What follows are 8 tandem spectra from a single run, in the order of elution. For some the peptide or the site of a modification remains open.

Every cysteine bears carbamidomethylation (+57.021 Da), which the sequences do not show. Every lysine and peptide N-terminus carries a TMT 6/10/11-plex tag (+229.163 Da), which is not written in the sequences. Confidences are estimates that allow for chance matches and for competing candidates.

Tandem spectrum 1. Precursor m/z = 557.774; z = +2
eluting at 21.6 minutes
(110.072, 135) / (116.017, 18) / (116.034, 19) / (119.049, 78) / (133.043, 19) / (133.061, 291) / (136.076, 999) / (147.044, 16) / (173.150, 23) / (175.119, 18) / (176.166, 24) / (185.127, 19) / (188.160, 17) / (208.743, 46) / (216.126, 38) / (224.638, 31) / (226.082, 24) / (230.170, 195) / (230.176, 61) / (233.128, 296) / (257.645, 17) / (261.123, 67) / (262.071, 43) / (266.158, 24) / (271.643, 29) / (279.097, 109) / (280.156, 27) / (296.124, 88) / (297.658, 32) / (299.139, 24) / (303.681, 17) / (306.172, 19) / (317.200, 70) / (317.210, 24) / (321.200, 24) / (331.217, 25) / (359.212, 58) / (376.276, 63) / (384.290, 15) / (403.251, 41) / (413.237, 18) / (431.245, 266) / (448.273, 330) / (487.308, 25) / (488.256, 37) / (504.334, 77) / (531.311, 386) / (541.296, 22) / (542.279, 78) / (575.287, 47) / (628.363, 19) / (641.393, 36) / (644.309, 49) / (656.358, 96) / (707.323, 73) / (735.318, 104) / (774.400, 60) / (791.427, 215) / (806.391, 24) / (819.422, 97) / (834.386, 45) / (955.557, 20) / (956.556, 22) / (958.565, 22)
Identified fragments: no assignments
Top candidate: none found

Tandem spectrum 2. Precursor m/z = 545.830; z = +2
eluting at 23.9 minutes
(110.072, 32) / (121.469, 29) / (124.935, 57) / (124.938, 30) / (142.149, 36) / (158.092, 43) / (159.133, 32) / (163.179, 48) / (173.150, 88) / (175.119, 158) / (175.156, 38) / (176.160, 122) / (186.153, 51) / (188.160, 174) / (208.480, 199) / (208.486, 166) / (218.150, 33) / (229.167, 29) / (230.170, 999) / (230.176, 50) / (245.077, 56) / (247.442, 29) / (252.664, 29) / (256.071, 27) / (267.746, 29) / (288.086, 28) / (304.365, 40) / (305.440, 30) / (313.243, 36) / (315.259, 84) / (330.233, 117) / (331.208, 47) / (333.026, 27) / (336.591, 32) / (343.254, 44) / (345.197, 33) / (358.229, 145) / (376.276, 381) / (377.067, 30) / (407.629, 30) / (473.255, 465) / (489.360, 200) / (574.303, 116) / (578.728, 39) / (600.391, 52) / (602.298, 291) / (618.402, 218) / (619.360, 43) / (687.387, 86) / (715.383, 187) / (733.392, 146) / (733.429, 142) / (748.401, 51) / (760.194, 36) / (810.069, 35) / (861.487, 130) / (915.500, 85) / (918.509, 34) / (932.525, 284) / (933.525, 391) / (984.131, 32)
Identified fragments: no assignments
Top candidate: no confident match

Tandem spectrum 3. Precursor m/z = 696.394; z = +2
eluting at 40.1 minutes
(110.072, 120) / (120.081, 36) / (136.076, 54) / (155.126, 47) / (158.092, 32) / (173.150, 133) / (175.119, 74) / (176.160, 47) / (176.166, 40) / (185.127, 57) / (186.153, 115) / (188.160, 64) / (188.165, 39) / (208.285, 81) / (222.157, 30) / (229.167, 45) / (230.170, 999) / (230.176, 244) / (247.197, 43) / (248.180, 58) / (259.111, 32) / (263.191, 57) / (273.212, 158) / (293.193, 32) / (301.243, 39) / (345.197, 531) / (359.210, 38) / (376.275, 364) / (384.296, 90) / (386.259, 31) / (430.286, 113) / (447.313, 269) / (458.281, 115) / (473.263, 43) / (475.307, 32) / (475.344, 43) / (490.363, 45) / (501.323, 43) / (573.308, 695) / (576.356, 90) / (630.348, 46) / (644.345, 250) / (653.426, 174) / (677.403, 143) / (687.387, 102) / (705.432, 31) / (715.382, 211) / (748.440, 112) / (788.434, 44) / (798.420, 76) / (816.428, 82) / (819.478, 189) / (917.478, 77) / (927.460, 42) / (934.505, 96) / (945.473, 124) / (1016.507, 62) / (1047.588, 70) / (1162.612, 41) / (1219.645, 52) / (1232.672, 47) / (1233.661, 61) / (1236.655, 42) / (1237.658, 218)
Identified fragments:
376.275: y_1
447.313: y_2
576.356: y_3
677.403: y_4
748.440: y_5
819.478: y_6
934.505: y_7
1047.588: y_8
345.197: b_1
458.281: b_2
573.308: b_3
644.345: b_4
715.382: b_5
816.428: b_6
945.473: b_7
1016.507: b_8
917.478: y_7-NH3
798.420: b_6-H2O
927.460: b_7-H2O
430.286: a_2
788.434: a_6
687.387: precursor-H2O++
230.170: tag ion
Top candidate: DIDAATEAK
Confidence: high
Alternative assignments: n/a
PTMs: only the fixed ones; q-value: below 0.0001

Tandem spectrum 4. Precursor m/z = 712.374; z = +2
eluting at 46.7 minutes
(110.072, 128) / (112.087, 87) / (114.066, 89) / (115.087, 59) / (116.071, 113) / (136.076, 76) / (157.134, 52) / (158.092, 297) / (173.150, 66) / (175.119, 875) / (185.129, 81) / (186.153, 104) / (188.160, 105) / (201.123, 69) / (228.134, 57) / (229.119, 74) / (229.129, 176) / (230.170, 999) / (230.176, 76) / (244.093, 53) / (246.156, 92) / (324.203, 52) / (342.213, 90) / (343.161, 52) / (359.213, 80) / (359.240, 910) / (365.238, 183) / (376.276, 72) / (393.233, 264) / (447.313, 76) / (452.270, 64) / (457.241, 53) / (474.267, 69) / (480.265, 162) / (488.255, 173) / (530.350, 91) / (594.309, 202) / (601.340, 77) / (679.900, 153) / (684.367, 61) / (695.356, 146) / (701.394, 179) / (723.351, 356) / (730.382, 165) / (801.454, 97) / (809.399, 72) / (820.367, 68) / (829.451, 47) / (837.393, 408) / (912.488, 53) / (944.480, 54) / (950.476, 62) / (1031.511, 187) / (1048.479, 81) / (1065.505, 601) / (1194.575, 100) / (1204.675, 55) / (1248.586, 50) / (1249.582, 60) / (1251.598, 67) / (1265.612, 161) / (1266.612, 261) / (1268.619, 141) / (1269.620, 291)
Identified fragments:
175.119: y_1
246.156: y_2
359.240: y_3
474.267: y_4
701.394: y_6
944.480: y_8
1031.511: y_9
393.233: b_1
480.265: b_2
594.309: b_3
723.351: b_4
837.393: b_5
950.476: b_6
1065.505: b_7
158.092: y_1-NH3
229.129: y_2-NH3
342.213: y_3-NH3
457.241: y_4-NH3
684.367: y_6-NH3
820.367: b_5-NH3
1048.479: b_7-NH3
365.238: a_1
452.270: a_2
695.356: a_4
809.399: a_5
157.134: int LA-CO
185.129: int LA
201.123: int LD-CO
228.134: int NL
229.119: int LD
244.093: int NE
343.161: int NLD
112.087: Imm-R-NH3
136.076: Imm-Y
230.170: tag ion
Top candidate: YSNENLDLAR
Confidence: high
Alternative assignments: n/a
PTMs: only the fixed ones; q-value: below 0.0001

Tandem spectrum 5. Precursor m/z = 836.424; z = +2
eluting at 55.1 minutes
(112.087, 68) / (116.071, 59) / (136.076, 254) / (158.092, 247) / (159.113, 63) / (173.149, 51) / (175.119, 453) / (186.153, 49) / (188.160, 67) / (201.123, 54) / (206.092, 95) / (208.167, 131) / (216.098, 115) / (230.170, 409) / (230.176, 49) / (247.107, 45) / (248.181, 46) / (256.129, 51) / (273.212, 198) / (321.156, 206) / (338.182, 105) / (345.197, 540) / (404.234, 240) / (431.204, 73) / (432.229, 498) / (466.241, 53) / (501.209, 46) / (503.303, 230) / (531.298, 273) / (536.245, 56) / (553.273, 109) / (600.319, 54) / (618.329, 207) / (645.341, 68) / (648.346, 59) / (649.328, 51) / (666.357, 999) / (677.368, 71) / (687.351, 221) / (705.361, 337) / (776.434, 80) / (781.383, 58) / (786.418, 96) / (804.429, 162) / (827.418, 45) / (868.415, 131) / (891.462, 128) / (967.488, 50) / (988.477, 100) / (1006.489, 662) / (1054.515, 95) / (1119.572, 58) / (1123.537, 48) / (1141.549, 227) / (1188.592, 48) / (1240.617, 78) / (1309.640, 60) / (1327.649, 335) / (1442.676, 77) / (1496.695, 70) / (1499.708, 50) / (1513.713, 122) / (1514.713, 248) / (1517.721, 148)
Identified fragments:
175.119: y_1
338.182: y_2
466.241: y_3
553.273: y_4
666.357: y_5
781.383: y_6
868.415: y_7
967.488: y_8
1054.515: y_9
1141.549: y_10
1240.617: y_11
1327.649: y_12
345.197: b_1
432.229: b_2
531.298: b_3
618.329: b_4
705.361: b_5
804.429: b_6
891.462: b_7
1006.489: b_8
1119.572: b_9
158.092: y_1-NH3
321.156: y_2-NH3
536.245: y_4-NH3
648.346: y_5-H2O
649.328: y_5-NH3
1123.537: y_10-H2O
1309.640: y_12-H2O
600.319: b_4-H2O
687.351: b_5-H2O
786.418: b_6-H2O
988.477: b_8-H2O
1188.592: b_10-H2O
404.234: a_2
503.303: a_3
677.368: a_5
776.434: a_6
827.418: precursor-H2O++
201.123: int IS
216.098: int SQ
112.087: Imm-R-NH3
136.076: Imm-Y
230.170: tag ion
Top candidate: DSVSSVSDISQYR
Confidence: high
Alternative assignments: n/a
PTMs: only the fixed ones; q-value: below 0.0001

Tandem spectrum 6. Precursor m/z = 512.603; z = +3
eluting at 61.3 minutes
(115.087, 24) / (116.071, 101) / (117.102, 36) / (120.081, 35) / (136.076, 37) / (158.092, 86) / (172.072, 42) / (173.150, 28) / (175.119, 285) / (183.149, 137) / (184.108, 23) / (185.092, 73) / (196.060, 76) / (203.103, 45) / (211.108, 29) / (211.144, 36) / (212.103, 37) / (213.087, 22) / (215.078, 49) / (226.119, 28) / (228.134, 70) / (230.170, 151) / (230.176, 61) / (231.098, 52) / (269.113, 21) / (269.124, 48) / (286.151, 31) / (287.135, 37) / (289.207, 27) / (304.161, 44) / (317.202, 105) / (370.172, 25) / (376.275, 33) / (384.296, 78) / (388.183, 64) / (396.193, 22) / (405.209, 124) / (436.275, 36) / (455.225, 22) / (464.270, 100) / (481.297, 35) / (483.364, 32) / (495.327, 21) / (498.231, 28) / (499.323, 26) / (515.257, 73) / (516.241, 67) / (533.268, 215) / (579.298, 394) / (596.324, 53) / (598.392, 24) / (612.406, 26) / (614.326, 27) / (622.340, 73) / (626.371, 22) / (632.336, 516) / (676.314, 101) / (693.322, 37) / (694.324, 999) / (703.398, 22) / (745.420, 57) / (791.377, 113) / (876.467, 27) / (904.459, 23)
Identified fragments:
175.119: y_1
304.161: y_2
405.209: y_3
533.268: y_4
632.336: y_5
745.420: y_6
317.202: b_1
464.270: b_2
579.298: b_3
694.324: b_4
791.377: b_5
904.459: b_6
158.092: y_1-NH3
286.151: y_2-H2O
287.135: y_2-NH3
388.183: y_3-NH3
515.257: y_4-H2O
516.241: y_4-NH3
614.326: y_5-H2O
676.314: b_4-H2O
289.207: a_1
436.275: a_2
876.467: a_6
183.149: int PI-CO
185.092: int DP-CO
203.103: int TE-CO
211.144: int PI
213.087: int DP
228.134: int VQ
231.098: int TE
120.081: Imm-F
230.170: tag ion
Top candidate: SFDDPIVQTER
Confidence: high
Alternative assignments: n/a
PTMs: only the fixed ones; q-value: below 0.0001

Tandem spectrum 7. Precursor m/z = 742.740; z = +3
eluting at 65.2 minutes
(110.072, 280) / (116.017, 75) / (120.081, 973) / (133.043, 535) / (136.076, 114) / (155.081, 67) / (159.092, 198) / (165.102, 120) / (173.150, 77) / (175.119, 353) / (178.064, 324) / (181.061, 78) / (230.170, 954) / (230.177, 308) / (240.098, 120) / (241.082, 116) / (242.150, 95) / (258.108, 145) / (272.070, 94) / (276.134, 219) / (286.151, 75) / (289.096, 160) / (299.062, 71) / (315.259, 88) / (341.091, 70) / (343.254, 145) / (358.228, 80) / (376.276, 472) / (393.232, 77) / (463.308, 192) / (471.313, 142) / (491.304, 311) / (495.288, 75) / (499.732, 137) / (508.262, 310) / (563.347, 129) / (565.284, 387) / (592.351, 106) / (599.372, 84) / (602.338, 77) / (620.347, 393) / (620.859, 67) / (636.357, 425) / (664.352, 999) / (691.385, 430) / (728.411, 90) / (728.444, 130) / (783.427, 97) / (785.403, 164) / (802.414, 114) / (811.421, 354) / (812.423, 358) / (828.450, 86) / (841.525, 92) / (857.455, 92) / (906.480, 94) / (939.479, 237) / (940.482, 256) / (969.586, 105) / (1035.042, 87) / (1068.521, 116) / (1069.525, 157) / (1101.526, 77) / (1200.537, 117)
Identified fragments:
175.119: y_1
728.444: y_6
841.525: y_7
969.586: y_8
563.347: y_9++
620.859: y_10++
343.254: b_1
471.313: b_2
599.372: b_3
728.411: b_4
857.455: b_5
1101.526: b_7
785.403: b_11++
286.151: y_2-NH3
315.259: a_1
230.170: tag ion
Top candidate: LQQEEEDRQLALQLQR
Confidence: fairly high
Alternative assignments: n/a
PTMs: only the fixed ones; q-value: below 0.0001

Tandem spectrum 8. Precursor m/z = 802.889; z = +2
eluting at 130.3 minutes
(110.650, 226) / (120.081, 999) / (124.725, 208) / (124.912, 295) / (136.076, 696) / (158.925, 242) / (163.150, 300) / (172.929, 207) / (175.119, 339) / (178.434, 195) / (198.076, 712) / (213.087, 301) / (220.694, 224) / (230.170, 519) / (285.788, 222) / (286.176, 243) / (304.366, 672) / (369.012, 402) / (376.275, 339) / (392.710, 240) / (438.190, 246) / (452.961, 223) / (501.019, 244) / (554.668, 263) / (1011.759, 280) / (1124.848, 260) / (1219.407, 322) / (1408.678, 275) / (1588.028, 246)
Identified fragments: no assignments
Top candidate: unassigned

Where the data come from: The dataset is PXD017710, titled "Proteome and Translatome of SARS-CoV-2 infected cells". Source species: Homo sapiens. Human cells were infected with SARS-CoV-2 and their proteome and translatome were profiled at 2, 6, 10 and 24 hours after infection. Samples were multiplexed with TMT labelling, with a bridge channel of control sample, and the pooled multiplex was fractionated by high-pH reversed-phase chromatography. Experimental condition: run type: fraction series; material: cells; fraction: 2. The digest was prepared with trypsin. Spectra were recorded on Q Exactive HF using HCD fragmentation.